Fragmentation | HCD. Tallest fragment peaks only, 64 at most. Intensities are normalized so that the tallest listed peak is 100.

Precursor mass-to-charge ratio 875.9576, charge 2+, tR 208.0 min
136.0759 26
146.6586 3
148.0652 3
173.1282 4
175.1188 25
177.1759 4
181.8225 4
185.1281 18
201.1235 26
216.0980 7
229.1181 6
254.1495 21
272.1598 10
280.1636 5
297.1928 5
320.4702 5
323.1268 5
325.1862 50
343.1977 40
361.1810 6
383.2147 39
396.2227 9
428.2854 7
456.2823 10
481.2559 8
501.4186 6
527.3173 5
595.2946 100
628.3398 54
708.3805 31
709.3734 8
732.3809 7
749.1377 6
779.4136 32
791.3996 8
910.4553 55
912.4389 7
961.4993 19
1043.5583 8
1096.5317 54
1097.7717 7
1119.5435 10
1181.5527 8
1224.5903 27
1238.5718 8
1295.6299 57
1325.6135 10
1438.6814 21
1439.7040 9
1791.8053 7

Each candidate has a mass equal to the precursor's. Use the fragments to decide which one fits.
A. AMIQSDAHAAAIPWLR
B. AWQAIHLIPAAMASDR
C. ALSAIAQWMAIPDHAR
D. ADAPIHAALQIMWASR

C.

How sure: 0.99
Assigned peaks:
mz,ion
173.13,internal-LS-CO
175.12,y1
185.13,b2
201.12,internal-LS
254.15,b3-H2O
272.16,b3
325.19,b4-H2O
343.20,b4
383.21,y3
428.29,a5
456.28,b5
527.32,b6
595.29,y5
708.38,y6
779.41,y7
910.46,y8
1096.53,y9
1224.59,y10
1295.63,y11